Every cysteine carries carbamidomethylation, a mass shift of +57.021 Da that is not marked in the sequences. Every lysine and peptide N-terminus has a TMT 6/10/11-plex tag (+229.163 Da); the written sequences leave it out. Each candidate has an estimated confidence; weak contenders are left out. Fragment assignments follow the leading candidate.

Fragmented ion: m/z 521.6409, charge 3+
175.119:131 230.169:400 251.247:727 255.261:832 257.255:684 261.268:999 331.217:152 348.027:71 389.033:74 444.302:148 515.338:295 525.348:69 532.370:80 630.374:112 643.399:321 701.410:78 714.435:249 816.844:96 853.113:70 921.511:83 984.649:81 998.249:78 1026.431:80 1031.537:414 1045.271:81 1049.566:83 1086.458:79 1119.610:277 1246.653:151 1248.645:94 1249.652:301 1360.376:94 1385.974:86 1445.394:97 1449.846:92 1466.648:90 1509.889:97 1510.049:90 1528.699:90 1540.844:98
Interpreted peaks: y1 175.119; intact tag 230.169; b1 331.217; b2 444.302; b3 515.338; y2 532.370; y3-NH3 630.374; b4 643.399; y4-NH3 701.410; b5 714.435; b8 1031.537; y8 1119.610
Proposed peptide: TIAQAMADKR, probability 99%
Modifications: only the fixed ones
Elemental formula: C61[13C]8H121N17[15N]2O19S
Precursor mass error: -0.5 ppm
Share of listed intensity explained: 32%
Bond coverage: 7 of 9
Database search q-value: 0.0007
Neutral mass: 1561.901 Da
Order not shown by the fragments: M6-D8

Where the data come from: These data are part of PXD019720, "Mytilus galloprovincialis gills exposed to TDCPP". The sample was obtained from Mytilus galloprovincialis. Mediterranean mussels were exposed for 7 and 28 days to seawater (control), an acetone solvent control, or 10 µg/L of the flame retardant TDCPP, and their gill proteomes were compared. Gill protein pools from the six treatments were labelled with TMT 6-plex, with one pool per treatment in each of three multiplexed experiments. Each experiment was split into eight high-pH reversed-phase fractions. Experimental condition: run type: fraction series; material: gills; mixed conditions: control, solvent control (acetone) and TDCPP 10 µg/L at 7 and 28 days; extract: high pH reversed-phase peptide fraction; fraction: fraction 7. The peptides result from digestion with trypsin. Instrument | LTQ Orbitrap Elite.